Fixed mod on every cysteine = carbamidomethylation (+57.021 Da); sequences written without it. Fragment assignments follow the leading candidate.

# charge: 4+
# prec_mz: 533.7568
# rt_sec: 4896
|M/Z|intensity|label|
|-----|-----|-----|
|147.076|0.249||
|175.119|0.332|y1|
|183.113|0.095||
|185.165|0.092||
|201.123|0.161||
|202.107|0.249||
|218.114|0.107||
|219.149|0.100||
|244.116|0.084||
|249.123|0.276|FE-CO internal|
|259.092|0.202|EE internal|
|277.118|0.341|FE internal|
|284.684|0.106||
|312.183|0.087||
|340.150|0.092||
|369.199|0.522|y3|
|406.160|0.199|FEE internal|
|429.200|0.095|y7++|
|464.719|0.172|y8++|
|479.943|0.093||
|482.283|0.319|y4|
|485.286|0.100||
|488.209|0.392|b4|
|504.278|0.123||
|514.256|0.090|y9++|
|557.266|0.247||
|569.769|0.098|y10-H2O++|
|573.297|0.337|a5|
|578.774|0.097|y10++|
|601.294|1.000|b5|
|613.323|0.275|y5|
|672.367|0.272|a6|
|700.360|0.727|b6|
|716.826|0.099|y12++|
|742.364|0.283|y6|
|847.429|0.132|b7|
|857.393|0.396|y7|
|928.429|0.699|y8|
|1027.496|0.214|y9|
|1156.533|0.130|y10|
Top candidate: DRDTIVFEEVADEMIGHR (confidence 0.99)
Molecular formula: C90H142N26O32S | Precursor mass error: -1.1 ppm | Source protein: Heat shock protein 40 (Hsp, D7G5P1) | Location: 266-283 | Observed mass: 2130.998 Da

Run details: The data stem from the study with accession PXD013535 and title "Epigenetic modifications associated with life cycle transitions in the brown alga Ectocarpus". The sample originates from Ectocarpus siliculosus. Proteolytic enzyme: trypsin. Acquired on Q Exactive HF-X with HCD.